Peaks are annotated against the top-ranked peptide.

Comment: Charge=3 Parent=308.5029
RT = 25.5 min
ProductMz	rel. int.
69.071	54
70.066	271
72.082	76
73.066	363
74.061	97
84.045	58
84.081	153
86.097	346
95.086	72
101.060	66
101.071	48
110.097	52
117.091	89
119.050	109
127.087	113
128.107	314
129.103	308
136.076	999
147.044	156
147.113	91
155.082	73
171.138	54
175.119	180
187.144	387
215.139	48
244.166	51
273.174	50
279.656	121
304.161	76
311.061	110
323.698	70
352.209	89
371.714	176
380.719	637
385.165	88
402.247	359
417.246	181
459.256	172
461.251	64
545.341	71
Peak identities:
* 175.119 = y1 +R
* 304.161 = y2 +E
* 417.246 = y3 +L
* 545.341 = y4 +K
* 273.174 = y4++
* 323.698 = y5++ +T
* 352.209 = y6++ +G
* 380.719 = y7++ +G
* 371.714 = y7-H2O++
* 74.061 = imm T
* 84.045 = imm E-H2O
* 84.081 = imm K-NH3
* 86.097 = imm L/I
* 136.076 = imm Y
Interpretation: YGGTKLER (almost certain)
PTMs: none; Formula: C40H66N12O13; Monoisotopic mass: 922.4872 Da; Mass error: -0.4 ppm; Backbone bonds with an ion: 7 of 7; Taxon: Drosophila melanogaster; Precursor neutral mass: 922.487 Da

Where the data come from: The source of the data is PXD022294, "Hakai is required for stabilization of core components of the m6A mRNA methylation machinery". The origin of the sample is Drosophila melanogaster. Sample conditions: strain: S2R+; material: cells; genotype: control knockdown (lacZ dsRNA). The protease here was trypsin. Fragmentation was carried out by HCD, with Q Exactive Plus as the instrument.